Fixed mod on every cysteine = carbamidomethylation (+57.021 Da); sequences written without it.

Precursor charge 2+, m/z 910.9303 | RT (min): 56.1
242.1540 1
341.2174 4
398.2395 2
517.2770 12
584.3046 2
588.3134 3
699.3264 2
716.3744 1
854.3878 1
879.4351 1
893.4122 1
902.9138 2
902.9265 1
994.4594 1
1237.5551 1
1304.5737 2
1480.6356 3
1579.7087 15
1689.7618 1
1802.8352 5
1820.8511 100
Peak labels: 517.2770 is y4+, 588.3134 is y5+, 716.3744 is y6+, 879.4351 is y7+, 994.4594 is y8+, 1237.5551 is y10+, 1480.6356 is y13+, 1579.7087 is y14+, 854.3878 is y15++, 242.1540 is b2+, 341.2174 is b3+, 398.2395 is b4+, 584.3046 is b6+, 699.3264 is b7+, 1304.5737 is b12+, 1689.7618 is y15-H2O+, 1820.8511 is parent+
Putative peptide: IQVGN(deam)ADQDYQAPSWK (fairly confident)
Calculated monoisotopic mass: 1819.8377 Da | Precursor mass error: +4.6 ppm | Explained intensity: 95% | Order not shown by the fragments: N5-A6, P13-K16

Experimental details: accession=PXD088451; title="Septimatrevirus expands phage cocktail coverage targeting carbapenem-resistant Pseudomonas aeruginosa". Septimatrevirus and Pbunavirus phages were isolated and characterized for host range against carbapenem-resistant Pseudomonas aeruginosa, cytotoxicity and cocktail stability. Proteomics was used to characterize a purified phage preparation (virion proteins); a single run is deposited. Proteolysis: trypsin. The peptides were measured on timsTOF HT.